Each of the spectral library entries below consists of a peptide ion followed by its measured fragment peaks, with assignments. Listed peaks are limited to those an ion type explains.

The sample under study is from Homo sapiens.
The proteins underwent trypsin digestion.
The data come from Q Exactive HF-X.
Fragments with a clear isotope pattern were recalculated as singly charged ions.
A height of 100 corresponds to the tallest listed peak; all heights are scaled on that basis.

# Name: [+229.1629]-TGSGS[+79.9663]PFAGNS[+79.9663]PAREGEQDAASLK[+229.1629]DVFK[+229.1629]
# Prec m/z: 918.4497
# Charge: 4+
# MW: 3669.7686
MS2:
120.081 9 "immonium F"
230.170 72 "intact tag"
331.218 12 "b1+"
376.276 20 "y1+"
475.271 8 "b3+"
523.344 17 "y2+"
532.293 7 "b4+"
601.314 72 "b5-H3PO4+"
622.413 25 "y3+"
698.368 6 "b6-H3PO4+"
737.440 13 "y4+"
845.435 7 "b7-H3PO4+"
1094.698 15 "y5+"
1207.782 8 "y6+"
1294.814 11 "y7+"
1365.852 7 "y8+"
1436.889 46 "y9+"
1866.036 9 "y13+"
1977.067 6 "y14-H2O+"
1995.076 10 "y14+"
2151.182 10 "y15+"
2301.253 9 "y17-H2O+"
2319.272 100 "y17+"
2388.294 8 "y18-H3PO4+"
2502.338 7 "y19-H3PO4+"
2559.356 14 "y20-H3PO4+"
2630.393 6 "y21-H3PO4+"
2874.516 60 "y23-H3PO4+"
2972.496 12 "y23+"
//
ID confidence: 0.99